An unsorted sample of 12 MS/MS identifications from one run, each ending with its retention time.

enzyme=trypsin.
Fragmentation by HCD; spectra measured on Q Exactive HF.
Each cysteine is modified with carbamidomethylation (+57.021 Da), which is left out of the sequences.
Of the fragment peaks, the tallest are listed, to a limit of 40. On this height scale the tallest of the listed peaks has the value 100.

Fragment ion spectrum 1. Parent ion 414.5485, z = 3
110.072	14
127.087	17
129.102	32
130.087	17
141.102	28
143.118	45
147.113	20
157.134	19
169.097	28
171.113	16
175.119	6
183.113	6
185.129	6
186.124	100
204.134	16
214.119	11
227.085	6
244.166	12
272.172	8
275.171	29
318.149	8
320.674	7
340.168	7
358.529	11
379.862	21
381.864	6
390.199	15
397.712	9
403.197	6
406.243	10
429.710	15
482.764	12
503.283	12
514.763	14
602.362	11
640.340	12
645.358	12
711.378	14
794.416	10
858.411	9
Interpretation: NVGIM[+15.9949]AHIDAGK, confident
Peak assignments:
  186.124 a2
  143.118 int GI-28
  129.102 y1-18
  275.171 y3
  147.113 y1
  130.087 y1-17
  204.134 y2
  171.113 int GI
  390.199 y4
  429.710 y8^2+
  711.378 y7
  514.763 y10^2+
  110.072 H immonium
  482.764 y10-64^2+
  503.283 y5
  640.340 y6
  214.119 b2
  794.416 y8-64
  397.712 y8-64^2+
  858.411 y8
  318.149 int GIM[+15.9949]
  320.674 y6^2+
Recorded at 20.0 min

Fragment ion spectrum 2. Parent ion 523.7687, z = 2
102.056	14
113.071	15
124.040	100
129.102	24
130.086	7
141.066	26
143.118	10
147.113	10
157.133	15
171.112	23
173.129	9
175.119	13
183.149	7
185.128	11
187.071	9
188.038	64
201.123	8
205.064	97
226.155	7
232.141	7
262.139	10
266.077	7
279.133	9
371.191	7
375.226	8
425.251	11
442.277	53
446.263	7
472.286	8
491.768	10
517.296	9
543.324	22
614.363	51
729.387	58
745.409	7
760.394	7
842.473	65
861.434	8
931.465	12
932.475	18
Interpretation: GM[+15.9949]LDATPLGR, confident
Peak assignments:
  205.064 b2
  842.473 y8
  729.387 y7
  442.277 y4
  614.363 y6
  141.066 b2-64
  543.324 y5
  175.119 y1
  425.251 y4-17
  491.768 precursor-64^2+
  187.071 int DA
  232.141 y2
Probable second peptide in the scan: LGEEVAAIDK (2+, m/z 522.78): y1 147.113, b2 171.112, y2 262.139, y3 375.226, y4 446.263, y5 517.296, y7 745.409
Recorded at 25.4 min

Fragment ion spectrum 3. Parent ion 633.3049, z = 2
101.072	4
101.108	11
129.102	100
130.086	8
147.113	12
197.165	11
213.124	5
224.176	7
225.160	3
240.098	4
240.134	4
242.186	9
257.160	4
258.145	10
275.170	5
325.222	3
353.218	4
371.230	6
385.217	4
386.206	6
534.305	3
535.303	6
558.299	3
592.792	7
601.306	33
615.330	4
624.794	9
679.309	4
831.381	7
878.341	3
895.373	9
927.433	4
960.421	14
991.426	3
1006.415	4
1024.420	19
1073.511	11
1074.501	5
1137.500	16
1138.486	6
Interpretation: KLESEM[+15.9949]EQQK, confident
Peak assignments:
  129.102 y1-18
  601.306 precursor-64^2+
  1024.420 y8
  1137.500 y9
  960.421 y8-64
  147.113 y1
  1073.511 y9-64
  101.108 a1
  258.145 y2-17
  242.186 b2
  624.794 precursor-17^2+
  895.373 y7
  130.086 y1-17
  224.176 b2-18
  831.381 y7-64
  371.230 b3
  386.206 y3-17
  275.170 y2
  927.433 b8-64
  101.072 Q immonium
  353.218 b3-18
  257.160 y2-18
  679.309 y5
  1006.415 y8-18
  385.217 y3-18
  225.160 b2-17
  991.426 b8
  878.341 y7-17
Recorded at 11.4 min

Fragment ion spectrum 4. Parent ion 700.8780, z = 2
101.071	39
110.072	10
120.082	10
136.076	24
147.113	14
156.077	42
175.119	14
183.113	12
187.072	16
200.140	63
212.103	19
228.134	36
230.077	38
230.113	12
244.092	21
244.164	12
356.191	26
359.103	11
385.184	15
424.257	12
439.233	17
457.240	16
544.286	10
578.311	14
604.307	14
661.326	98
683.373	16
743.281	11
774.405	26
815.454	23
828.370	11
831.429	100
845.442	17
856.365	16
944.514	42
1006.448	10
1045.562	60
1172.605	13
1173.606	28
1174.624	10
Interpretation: NLQTLGIGGGEVSR, confident
Peak assignments:
  831.429 y9
  661.326 y7
  200.140 a2
  1045.562 y11
  944.514 y10
  101.071 Q immonium
  228.134 b2
  1173.606 y12
  356.191 b3
  774.405 y8
  244.092 int GGE
  212.103 int QT-18
  439.233 b4-18
  187.072 int GE
  457.240 b4
  175.119 y1
  578.311 y12-18^2+
  604.307 y6
  230.113 int QT
Recorded at 33.9 min

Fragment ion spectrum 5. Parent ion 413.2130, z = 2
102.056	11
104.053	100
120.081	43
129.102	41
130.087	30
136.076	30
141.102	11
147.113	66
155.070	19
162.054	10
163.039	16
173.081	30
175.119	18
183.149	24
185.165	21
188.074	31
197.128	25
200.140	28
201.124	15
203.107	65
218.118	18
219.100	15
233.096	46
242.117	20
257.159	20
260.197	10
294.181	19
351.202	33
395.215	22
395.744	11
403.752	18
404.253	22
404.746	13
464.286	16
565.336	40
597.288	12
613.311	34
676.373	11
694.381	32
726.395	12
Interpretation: METLGFK, confident
Peak assignments:
  104.053 M immonium
  147.113 y1
  233.096 a2
  120.081 F immonium
  129.102 y1-18
  565.336 y5
  351.202 y3
  694.381 y6
  130.087 y1-17
  294.181 y2
  464.286 y4
  102.056 E immonium
  676.373 y6-18
Recorded at 30.7 min

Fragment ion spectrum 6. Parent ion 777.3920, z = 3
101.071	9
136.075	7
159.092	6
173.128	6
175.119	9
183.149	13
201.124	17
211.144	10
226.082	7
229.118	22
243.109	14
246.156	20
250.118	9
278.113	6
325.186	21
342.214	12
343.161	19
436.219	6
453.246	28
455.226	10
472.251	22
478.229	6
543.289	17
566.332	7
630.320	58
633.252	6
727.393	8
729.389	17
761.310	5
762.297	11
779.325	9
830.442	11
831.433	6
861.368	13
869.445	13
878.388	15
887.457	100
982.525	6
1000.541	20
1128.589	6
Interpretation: VENYGSEVPLNQIGTVSAPEAR, confident
Peak assignments:
  887.457 y9
  630.320 y6
  453.246 int PLNQ
  229.118 b2
  472.251 y4
  325.186 int PLN
  1000.541 y10
  246.156 y2
  343.161 b3
  729.389 y7
  543.289 y5
  201.124 a2
  878.388 b8
  243.109 int NQ
  861.368 b8-17
  869.445 y9-18
  183.149 int PL-28
  830.442 y8
  762.297 b7-17
  455.226 y4-17
  211.144 int PL
  250.118 int NY-28
  175.119 y1
  779.325 b7
  101.071 Q immonium
  566.332 int PLNQI
  136.075 Y immonium
  278.113 int NY
  982.525 y10-18
  633.252 b6-17
  761.310 b7-18
Recorded at 41.1 min

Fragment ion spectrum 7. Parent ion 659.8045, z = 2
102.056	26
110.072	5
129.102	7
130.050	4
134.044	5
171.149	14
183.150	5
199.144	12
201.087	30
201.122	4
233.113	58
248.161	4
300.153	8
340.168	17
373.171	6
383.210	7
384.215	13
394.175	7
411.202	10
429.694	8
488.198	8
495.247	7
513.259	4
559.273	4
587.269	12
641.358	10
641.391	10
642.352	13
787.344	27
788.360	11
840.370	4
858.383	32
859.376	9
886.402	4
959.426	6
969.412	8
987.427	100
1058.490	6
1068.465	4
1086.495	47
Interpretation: KDEDVAEAEVVD, confident
Peak assignments:
  987.427 b9
  233.113 y2
  1086.495 b10
  858.383 b8
  201.087 int AE
  787.344 b7
  102.056 E immonium
  171.149 int VV-28
  199.144 int VV
  587.269 b5
  969.412 b9-18
  300.153 int VAE
  488.198 b4
  429.694 b8^2+
  394.175 b7^2+
  373.171 b3
  959.426 a9
  134.044 y1
  559.273 a5
  840.370 b8-18
Recorded at 22.6 min

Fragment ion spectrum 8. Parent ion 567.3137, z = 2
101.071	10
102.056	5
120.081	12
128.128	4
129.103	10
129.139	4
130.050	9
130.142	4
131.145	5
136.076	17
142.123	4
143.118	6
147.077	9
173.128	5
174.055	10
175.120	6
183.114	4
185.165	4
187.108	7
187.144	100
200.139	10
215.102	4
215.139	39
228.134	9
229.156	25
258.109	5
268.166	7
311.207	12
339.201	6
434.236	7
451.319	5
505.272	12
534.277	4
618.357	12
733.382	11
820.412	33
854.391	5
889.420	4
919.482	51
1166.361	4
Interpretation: TIVSDIAGTTR, confident
Peak assignments:
  187.144 a2
  919.482 y9
  215.139 b2
  820.412 y8
  505.272 y5
  618.357 y6
  733.382 y7
  434.236 y4
  187.108 int VS
  175.120 y1
Recorded at 33.6 min

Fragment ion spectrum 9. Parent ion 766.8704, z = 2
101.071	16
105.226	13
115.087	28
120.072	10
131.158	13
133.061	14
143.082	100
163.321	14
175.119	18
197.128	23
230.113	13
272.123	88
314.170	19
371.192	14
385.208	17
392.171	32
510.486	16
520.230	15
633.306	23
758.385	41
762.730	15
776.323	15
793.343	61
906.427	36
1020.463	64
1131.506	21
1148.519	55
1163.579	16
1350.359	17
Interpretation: AAEIQNICLQCGR, confident
Peak assignments:
  143.082 b2
  272.123 b3
  1020.463 y8
  793.343 y6
  1148.519 y9
  906.427 y7
  392.171 y3
  115.087 a2
  633.306 y5
  1131.506 y9-17
  314.170 int AEI
  175.119 y1
  385.208 b4
  101.071 Q immonium
  520.230 y4
  776.323 y6-17
  371.192 int EIQ
Recorded at 31.0 min

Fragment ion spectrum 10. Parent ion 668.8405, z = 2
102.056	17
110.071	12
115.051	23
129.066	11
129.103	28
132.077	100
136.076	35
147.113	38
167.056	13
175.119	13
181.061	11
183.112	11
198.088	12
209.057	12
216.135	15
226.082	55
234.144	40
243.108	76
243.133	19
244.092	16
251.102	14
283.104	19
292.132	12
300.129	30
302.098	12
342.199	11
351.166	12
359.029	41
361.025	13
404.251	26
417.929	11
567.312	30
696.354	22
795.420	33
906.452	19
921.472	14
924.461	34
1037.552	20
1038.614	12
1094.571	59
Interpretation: NQGLEVEYGISK, confident
Peak assignments:
  243.108 b2
  1094.571 y10
  226.082 b2-17
  234.144 y2
  147.113 y1
  136.076 Y immonium
  924.461 y8
  795.420 y7
  567.312 y5
  300.129 b3
  129.103 y1-18
  404.251 y4
  696.354 y6
  1037.552 y9
  283.104 b3-17
  906.452 y8-18
  243.133 int LE
  102.056 E immonium
  216.135 y2-18
  342.199 int LEV
Recorded at 31.7 min

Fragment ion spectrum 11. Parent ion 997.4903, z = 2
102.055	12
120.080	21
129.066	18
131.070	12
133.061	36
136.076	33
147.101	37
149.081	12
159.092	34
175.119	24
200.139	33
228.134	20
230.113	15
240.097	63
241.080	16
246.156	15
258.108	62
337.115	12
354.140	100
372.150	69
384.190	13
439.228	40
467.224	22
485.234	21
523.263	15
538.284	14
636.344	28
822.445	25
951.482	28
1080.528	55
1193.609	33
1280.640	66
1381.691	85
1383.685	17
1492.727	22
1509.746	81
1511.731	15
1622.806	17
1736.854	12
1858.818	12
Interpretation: EQNIQTSIEESVLNYAR, confident
Peak assignments:
  354.140 b3-18
  1381.691 y12
  1509.746 y13
  372.150 b3
  1280.640 y11
  240.097 b2-18
  258.108 b2
  1080.528 y9
  200.139 int NI-28
  1193.609 y10
  136.076 Y immonium
  951.482 y8
  636.344 y5
  822.445 y7
  175.119 y1
  467.224 b4-18
  1492.727 y13-17
  485.234 b4
  228.134 int NI
  241.080 b2-17
  246.156 y2
  230.113 a2
  523.263 y4
  1736.854 y15
  102.055 a1
Recorded at 50.3 min

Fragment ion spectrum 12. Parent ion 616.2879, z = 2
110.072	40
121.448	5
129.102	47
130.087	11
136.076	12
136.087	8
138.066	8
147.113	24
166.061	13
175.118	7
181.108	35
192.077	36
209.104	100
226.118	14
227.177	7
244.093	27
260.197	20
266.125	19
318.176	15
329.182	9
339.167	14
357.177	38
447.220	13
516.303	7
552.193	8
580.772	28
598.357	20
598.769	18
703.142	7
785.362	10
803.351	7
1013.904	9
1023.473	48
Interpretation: AHGFDSAVEGNK, confident
Peak assignments:
  209.104 b2
  1023.473 y10
  129.102 y1-18
  110.072 H immonium
  357.177 int AVEG
  181.108 a2
  580.772 y11^2+
  147.113 y1
  266.125 b3
  318.176 y3
  447.220 y4
  130.087 y1-17
  785.362 b8
Recorded at 14.9 min